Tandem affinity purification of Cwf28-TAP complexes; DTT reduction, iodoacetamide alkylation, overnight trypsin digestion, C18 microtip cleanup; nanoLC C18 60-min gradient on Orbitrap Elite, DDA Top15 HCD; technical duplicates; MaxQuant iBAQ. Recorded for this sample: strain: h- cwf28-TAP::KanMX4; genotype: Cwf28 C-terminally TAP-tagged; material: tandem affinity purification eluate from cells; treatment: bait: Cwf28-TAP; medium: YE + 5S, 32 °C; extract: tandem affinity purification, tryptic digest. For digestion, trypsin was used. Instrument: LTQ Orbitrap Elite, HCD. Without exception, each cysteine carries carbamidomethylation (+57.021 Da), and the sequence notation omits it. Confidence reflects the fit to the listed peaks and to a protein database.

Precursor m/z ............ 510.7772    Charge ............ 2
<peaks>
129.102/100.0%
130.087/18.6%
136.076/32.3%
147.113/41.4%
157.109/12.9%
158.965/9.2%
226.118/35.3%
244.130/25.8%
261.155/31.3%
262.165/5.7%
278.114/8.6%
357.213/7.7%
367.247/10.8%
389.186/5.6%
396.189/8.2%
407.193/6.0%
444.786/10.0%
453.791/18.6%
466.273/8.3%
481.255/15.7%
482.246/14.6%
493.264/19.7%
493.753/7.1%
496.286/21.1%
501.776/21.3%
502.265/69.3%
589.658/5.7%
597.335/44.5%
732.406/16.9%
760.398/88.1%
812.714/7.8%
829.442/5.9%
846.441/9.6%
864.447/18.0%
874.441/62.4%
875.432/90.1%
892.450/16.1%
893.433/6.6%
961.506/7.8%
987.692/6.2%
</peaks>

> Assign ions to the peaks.
y1 (147.113), y2 (261.155), y7 (864.447), b3 (367.247), b4 (496.286), b5 (597.335), b6 (760.398), b7 (874.441), y1-H2O (129.102), y1-NH3 (130.087), y2-NH3 (244.130), y3-NH3 (407.193), y7-H2O (846.441), a6 (732.406), p-H2O(2+) (501.776), p-NH3(2+) (502.265), int. YN (278.114), immonium Y (136.076)

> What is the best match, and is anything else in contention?
RPIETYNK
Confidence: near certain, 99%

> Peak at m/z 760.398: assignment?
Assignment for m/z 760.398: b6, i.e. the first 6 residues (RPIETY), charge 1+.

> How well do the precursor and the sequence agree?
Theoretical m/z 510.7773; mass error -0.1 ppm.

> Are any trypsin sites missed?
Zero.

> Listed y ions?
y1, y2 and y7.